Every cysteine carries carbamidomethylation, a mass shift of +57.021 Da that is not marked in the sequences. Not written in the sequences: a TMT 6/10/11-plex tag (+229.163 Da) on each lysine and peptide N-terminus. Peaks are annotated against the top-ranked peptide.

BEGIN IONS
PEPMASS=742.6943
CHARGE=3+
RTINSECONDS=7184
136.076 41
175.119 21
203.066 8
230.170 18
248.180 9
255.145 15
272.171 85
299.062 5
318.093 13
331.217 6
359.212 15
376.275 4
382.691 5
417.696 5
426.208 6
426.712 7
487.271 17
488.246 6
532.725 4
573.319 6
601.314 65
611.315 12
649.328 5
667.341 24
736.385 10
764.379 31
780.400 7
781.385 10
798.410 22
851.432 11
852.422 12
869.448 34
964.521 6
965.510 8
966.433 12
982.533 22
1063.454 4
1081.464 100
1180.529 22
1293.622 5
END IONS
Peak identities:
175.119 → y(1) +R
272.171 → y(2) +P
488.246 → y(4) +SE
359.212 → b(1) +E
487.271 → b(2) +Q
601.314 → b(3) +N
764.379 → b(4) +Y
966.433 → b(6) +SD
1081.464 → b(7) +D
1180.529 → b(8) +V
1293.622 → b(9) +L
255.145 → y(2)-NH3
798.410 → y(7)-CH4SO
869.448 → y(8)-CH4SO
982.533 → y(9)-CH4SO
1063.454 → b(7)-H2O
331.217 → a(1)
573.319 → a(3)
736.385 → a(4)
203.066 → internal SD
318.093 → internal SDD
136.076 → immonium Y
230.170 → tag ion
Peptide call: EQNYSDDVLANM[+15.9949]ISEPR - high, 90%
Chemical formula: C90[13C]4H149N24[15N]O35S; Matched intensity: 80%; Backbone bonds with an ion: 11 of 16; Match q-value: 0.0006; Protein match: Amyloid-beta precursor protein (APP, P05067); Protein positions: 569-585; Order not shown by the fragments: S5-D6, A10-I13, S14-E15

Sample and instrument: Sample origin: Homo sapiens. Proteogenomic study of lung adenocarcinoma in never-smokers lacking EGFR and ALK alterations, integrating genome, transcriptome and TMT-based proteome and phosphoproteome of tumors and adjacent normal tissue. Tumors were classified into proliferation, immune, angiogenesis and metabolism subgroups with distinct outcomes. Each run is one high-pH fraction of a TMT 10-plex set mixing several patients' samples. Recorded for this sample: material: lung tissue; clinical group: never-smoker lung adenocarcinoma without EGFR or ALK alteration; extract: tryptic peptides, high-pH reversed-phase fraction, global proteome; fraction: 9. Proteolysis was carried out with trypsin. The peptide ions were fragmented by HCD; the mass spectrometer was Q Exactive.